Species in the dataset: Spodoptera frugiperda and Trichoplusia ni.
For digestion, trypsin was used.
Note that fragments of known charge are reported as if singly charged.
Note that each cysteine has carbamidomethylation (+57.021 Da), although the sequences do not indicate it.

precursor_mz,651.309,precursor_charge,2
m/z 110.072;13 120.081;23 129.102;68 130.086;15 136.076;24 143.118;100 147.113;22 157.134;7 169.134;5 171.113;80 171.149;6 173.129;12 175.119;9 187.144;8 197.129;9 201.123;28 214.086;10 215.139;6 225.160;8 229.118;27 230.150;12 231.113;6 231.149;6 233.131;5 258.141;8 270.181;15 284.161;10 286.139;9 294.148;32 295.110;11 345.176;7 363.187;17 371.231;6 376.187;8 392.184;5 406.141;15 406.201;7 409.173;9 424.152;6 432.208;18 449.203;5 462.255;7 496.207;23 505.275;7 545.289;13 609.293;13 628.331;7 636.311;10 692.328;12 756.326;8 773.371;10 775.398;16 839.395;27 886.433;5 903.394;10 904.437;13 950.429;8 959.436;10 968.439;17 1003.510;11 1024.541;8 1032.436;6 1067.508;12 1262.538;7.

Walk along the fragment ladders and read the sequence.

Neutral mass 1300.603 Da (precursor m/z 651.309, 2+).

y ladder as read from the C-terminus, with water plus a proton (19.018) as the base:
y1 147.113: +128.095 = K
y2 294.148: +147.035 = M(+15.99)
y3 409.173: +115.025 = D
y4 496.207: +87.034 = S
y5 609.293: +113.086 = L/I
y6 756.326: +147.033 = M(+15.99)
y7 903.394: +147.068 = F
y8 1032.436: +129.042 = E
What remains between the final y ion and the whole peptide (MH+)? 269.17 = possibly L/I + R (order not shown)

We read the b series from the N-terminus, starting from a proton (1.007):
b2 171.113: +170.106 = possibly A + V, or G + L/I (order not shown)
b3 270.181: +99.068 = V

So far the sequence reads <170.106>VEFM[+15.9949]LSDM[+15.9949]K, with masses in place of the unread parts. L stands for leucine or isoleucine, which have the same mass.

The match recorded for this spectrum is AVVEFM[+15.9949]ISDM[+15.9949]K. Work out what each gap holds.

The gap of 170.106 is AV, calculated 170.106.
The whole peptide comes to 1300.604 Da, against 1300.603 measured.

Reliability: almost certain, 99%
Peak identities: 120.081 immonium F; 129.102 y1-H2O; 130.086 y1-NH3; 143.118 a2; 147.113 y1; 171.113 b2; 230.150 y2-CH4SO; 270.181 b3; 294.148 y2; 345.176 y3-CH4SO; 376.187 internal-VEF; 406.141 internal-EFM[+15.9949]-H2O; 409.173 y3; 424.152 internal-EFM[+15.9949]; 432.208 y4-CH4SO; 496.207 y4; 545.289 y5-CH4SO; 609.293 y5; 692.328 y6-CH4SO; 756.326 y6; 839.395 y7-CH4SO; 903.394 y7; 968.439 y8-CH4SO; 1032.436 y8; 1067.508 y9-CH4SO